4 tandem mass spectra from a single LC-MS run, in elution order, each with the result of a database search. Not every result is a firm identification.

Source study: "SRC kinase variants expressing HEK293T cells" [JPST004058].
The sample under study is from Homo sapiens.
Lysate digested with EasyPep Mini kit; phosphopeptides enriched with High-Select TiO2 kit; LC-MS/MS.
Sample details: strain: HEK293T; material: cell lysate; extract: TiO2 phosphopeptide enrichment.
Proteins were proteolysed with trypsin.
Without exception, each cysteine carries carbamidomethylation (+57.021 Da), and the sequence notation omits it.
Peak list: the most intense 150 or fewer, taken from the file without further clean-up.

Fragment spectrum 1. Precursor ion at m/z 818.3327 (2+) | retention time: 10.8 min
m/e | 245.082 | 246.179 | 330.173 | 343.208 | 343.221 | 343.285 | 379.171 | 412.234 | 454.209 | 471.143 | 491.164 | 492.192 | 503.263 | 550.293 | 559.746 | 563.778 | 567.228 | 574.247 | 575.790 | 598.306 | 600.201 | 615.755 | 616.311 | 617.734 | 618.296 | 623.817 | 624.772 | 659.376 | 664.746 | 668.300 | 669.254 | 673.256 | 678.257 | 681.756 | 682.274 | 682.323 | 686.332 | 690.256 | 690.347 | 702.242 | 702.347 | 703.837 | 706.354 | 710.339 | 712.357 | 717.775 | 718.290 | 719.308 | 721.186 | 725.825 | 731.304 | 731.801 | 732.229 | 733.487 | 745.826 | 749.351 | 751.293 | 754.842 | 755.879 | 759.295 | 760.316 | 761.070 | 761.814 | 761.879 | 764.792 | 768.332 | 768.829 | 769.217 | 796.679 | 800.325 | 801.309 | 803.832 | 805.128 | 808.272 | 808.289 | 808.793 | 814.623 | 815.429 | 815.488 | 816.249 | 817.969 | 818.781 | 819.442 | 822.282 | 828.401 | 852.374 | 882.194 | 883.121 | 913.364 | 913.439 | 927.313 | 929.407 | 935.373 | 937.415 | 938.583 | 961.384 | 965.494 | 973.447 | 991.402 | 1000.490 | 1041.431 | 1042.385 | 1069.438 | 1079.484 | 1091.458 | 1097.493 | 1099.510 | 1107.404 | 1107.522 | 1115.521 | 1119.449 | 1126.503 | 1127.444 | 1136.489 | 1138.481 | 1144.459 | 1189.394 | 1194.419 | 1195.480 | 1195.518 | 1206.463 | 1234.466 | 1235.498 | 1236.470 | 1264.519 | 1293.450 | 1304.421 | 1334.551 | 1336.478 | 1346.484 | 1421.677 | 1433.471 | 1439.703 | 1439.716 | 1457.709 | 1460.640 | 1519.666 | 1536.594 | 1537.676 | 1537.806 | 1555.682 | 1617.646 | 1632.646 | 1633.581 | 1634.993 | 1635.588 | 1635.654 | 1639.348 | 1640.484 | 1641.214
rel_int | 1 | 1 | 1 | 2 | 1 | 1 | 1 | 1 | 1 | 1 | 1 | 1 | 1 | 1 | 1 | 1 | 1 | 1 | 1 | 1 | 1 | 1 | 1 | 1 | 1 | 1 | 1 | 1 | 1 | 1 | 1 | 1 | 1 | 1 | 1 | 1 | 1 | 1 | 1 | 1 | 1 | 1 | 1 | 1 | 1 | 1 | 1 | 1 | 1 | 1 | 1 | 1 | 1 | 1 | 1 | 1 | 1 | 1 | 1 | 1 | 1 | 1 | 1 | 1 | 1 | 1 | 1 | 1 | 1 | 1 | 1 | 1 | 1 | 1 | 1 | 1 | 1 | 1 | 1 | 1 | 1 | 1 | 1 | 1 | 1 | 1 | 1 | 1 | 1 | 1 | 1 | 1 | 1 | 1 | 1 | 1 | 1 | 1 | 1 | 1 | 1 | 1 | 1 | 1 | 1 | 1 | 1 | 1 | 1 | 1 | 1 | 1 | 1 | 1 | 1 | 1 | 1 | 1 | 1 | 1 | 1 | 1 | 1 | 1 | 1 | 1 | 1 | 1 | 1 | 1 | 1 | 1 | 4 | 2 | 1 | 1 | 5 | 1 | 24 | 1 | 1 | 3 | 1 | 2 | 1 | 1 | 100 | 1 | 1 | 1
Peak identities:
343.208  y3
567.228  y5
852.374  y7
1097.493  y10
1069.438  b10
1293.450  b12
412.234  y4-H3PO4
492.192  y4-H2O
678.257  y6-H2O
1079.484  y10-H2O
1136.489  y11-H2O
1264.519  y12-H2O
725.825  y14-H2O(2+)
1195.480  b12-H3PO4
682.274  b14-H3PO4(2+)
1041.431  a10
1635.654  parent
Likeliest peptide: S(ph)SVQGASSREGS(ph)PAR, outside chance; else SS(ph)VQGASSREGS(ph)PAR, outside chance; else SSVQGAS(ph)SREGS(ph)PAR, outside chance; else SSVQGASS(ph)REGS(ph)PAR, outside chance
Observed mass: 1634.651 Da

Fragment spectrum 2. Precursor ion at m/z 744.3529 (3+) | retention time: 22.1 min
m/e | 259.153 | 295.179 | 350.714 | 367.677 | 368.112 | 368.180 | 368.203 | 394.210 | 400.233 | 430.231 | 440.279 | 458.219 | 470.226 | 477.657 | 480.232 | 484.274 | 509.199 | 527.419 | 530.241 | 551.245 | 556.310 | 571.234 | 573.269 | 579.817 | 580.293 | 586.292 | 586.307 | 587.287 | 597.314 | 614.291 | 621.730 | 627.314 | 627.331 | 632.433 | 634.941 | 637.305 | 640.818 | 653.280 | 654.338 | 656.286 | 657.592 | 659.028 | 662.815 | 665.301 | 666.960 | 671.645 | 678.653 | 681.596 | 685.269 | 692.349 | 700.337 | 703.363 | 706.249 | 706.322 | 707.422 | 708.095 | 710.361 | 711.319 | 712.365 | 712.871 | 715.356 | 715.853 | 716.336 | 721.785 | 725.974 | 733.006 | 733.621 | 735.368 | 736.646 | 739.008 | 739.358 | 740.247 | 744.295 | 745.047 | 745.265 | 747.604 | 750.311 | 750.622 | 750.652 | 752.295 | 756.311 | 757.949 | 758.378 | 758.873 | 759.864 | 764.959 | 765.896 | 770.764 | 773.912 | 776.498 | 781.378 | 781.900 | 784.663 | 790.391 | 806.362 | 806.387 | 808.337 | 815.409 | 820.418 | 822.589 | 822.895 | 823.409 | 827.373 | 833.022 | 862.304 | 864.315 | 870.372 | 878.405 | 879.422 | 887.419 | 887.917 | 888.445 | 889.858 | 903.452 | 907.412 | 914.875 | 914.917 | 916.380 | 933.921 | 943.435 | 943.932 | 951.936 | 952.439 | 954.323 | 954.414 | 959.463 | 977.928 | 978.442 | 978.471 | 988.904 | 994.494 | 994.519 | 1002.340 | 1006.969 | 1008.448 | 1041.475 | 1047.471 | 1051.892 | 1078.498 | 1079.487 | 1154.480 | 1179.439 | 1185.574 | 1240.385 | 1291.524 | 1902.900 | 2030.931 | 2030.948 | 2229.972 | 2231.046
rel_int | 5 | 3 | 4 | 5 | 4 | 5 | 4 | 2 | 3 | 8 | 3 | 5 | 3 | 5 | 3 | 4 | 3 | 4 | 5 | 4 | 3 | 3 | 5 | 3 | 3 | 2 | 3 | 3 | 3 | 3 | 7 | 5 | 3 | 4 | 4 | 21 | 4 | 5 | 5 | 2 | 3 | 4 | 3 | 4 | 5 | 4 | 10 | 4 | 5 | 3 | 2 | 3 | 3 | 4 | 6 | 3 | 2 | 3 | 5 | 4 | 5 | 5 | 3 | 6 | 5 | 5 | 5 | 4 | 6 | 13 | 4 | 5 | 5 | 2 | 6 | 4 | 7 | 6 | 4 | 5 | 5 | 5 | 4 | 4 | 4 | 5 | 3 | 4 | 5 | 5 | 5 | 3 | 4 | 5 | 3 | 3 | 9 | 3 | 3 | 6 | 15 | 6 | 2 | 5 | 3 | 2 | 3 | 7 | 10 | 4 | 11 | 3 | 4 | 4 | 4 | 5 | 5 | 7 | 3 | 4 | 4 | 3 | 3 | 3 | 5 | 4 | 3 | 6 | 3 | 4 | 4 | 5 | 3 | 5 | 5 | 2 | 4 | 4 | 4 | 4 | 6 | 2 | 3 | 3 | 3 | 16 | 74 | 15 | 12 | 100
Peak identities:
400.233  y4
808.337  y8
907.412  y9
978.442  y10
1079.487  y11
637.305  y13(2+)
715.356  y14(2+)
822.895  y16(2+)
887.419  y17(2+)
1902.900  y18
951.936  y18(2+)
2030.931  y19
458.219  b4
627.314  b11(2+)
712.365  b13(2+)
887.917  b16(2+)
710.361  y8-H3PO4
773.912  y16-H3PO4(2+)
878.405  y17-H2O(2+)
943.435  y18-NH3(2+)
1006.969  y19-H2O(2+)
703.363  b13-H2O(2+)
790.391  b15-H3PO4(2+)
430.231  a4
2231.046  parent
712.871  b13(2+)+i
715.853  y14(2+)+i
943.932  y18-NH3(2+)+i
952.439  y18(2+)+i
Likeliest peptide: SLQEEQSRPPTAVSS(ph)PGGPAR, favoured; else SLQEEQSRPPTAVS(ph)SPGGPAR, outside chance
Organism: Homo sapiens
Observed mass: 2230.037 Da

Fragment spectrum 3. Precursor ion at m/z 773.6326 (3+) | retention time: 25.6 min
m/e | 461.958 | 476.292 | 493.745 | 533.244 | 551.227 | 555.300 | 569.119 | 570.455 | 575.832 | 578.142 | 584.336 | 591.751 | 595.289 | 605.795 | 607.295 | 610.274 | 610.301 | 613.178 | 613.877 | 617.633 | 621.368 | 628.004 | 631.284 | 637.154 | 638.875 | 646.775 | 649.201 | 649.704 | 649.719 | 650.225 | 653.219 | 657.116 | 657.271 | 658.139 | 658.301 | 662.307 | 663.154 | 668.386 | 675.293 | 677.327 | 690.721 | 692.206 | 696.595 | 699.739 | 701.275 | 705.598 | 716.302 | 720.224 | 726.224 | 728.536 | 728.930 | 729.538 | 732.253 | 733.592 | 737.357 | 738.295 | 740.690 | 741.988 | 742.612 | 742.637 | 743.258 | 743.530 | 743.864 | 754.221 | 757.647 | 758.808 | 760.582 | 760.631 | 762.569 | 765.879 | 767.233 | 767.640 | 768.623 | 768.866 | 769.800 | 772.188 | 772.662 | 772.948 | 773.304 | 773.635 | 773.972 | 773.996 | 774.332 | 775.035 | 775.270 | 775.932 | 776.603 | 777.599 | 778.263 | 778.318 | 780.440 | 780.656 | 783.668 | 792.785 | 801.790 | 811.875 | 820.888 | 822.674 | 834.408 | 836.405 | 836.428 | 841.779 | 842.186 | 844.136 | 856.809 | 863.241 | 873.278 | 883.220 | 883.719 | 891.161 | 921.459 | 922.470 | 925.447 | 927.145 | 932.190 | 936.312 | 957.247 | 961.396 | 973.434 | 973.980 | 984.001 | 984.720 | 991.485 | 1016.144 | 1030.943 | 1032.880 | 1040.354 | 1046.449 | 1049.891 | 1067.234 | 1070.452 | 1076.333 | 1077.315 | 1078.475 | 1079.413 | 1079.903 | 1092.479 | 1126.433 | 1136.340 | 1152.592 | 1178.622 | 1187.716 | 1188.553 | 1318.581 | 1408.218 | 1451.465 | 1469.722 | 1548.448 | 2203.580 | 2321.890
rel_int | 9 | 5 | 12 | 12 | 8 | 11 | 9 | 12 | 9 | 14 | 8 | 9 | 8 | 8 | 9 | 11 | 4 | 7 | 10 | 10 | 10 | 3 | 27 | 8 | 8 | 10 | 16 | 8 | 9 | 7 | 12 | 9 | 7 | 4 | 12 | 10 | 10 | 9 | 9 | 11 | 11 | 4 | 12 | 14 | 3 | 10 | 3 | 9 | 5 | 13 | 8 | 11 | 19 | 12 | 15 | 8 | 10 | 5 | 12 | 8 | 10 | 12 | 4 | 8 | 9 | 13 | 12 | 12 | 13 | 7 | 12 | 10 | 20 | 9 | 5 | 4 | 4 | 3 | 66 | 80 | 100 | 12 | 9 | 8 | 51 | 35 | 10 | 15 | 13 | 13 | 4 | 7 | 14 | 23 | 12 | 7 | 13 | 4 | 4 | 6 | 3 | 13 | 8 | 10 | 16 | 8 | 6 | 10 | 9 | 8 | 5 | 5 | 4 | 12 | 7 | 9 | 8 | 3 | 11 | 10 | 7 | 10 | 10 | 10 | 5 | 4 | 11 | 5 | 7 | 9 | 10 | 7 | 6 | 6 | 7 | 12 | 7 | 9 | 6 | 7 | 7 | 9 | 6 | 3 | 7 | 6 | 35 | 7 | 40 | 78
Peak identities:
607.295  y5
834.408  y7
1049.891  y19(2+)
732.253  b7
743.258  b14(2+)
792.785  b15(2+)
856.809  b16(2+)
767.640  parent-H2O(3+)
773.635  parent(3+)
773.972  parent(3+)+i
Likeliest peptide: YGGDSDHPSDGETS(ph)VQPMMTK, uncertain; else YGGDSDHPS(ph)DGETSVQPMMTK, outside chance; else YGGDSDHPSDGET(ph)SVQPMMTK, outside chance; else Y(ph)GGDSDHPSDGETSVQPMMTK, outside chance
Organism: Homo sapiens
Observed mass: 2317.876 Da

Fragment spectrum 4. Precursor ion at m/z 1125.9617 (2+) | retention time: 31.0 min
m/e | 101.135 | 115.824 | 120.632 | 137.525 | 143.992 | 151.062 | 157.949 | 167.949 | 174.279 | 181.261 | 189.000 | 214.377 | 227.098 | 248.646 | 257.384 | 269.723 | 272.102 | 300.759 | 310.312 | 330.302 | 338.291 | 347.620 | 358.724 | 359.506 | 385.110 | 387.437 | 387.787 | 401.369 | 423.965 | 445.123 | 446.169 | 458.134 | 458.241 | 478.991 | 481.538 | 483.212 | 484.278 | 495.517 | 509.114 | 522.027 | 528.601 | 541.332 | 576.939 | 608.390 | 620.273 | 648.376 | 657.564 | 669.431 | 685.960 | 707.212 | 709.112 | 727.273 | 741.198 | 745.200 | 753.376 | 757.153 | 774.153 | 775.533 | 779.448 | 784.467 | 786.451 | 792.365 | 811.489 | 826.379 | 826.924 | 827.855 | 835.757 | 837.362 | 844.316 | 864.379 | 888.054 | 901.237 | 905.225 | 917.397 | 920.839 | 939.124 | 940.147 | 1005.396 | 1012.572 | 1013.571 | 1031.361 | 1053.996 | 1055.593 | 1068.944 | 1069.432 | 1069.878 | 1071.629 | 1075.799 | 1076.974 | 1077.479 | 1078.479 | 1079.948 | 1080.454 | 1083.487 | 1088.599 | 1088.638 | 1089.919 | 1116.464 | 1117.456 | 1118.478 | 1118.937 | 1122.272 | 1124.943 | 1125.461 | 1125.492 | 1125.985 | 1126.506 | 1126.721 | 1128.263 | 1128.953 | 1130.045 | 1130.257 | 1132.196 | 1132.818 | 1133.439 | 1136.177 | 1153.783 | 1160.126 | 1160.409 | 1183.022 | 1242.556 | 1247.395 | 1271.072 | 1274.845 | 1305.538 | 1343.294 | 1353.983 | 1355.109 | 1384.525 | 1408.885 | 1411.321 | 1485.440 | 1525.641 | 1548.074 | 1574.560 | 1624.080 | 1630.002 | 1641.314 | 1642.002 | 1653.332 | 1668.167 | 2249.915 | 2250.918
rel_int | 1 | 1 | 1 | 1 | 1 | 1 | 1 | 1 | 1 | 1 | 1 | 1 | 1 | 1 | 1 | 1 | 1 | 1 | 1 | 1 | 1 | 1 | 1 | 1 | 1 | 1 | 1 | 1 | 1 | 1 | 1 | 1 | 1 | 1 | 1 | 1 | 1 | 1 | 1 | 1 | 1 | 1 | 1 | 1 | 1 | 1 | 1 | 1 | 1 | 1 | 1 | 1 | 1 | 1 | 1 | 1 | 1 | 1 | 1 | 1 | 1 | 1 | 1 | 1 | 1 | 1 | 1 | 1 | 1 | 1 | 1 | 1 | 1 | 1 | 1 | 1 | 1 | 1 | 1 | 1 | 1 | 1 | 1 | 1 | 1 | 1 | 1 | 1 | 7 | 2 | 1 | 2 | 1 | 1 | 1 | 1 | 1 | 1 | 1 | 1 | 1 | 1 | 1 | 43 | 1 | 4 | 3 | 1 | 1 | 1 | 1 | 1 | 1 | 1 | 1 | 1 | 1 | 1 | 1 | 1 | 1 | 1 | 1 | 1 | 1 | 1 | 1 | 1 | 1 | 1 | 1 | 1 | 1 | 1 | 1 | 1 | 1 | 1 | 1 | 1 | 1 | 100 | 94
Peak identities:
541.332  y5
669.431  y6
784.467  y7
1012.572  y9
483.212  b4
727.273  b6
1076.974  parent-H3PO4(2+)
1117.456  parent-NH3(2+)
2250.918  parent
1013.571  y9+i
1077.479  parent-H3PO4(2+)+i
Likeliest peptide: (pyro)-QEEIDES(ph)DDDLDDKPSPIK, uncertain
Observed mass: 2249.909 Da